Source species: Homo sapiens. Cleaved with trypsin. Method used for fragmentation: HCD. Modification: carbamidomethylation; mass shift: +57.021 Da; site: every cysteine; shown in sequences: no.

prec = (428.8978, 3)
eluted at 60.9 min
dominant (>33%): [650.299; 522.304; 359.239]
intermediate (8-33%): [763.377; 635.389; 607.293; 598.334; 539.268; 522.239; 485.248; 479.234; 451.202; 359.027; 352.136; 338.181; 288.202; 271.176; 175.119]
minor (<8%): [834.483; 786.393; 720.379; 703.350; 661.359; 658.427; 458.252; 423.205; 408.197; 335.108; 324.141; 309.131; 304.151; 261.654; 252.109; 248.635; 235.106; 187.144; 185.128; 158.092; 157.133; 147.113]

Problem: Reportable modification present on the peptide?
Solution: Yes, it bears carbamylation on the N-terminus.

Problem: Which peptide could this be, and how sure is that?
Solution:
1. (+43.01)-GGGHVAQIYAIR (99%)

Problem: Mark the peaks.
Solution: 175.12 y_1, 288.20 y_2, 359.24 y_3, 522.30 y_4, 261.65 y_4++, 635.39 y_5, 834.48 y_7, 352.14 b_4, 451.20 b_5, 522.24 b_6, 650.30 b_7, 763.38 b_8, 158.09 y_1-NH3, 271.18 y_2-NH3, 324.14 a_4, 157.13 int AI-CO, 185.13 int AI, 235.11 int YA, 252.11 int GGH

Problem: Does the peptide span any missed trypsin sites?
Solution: No missed cleavages.

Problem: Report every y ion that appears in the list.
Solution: y1, y2, y3, y4, y5 and y7.

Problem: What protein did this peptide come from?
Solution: Small ribosomal subunit protein uS9 (RPS16, P62249), residues 74 to 85.

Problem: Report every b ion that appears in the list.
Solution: b4, b5, b6, b7 and b8.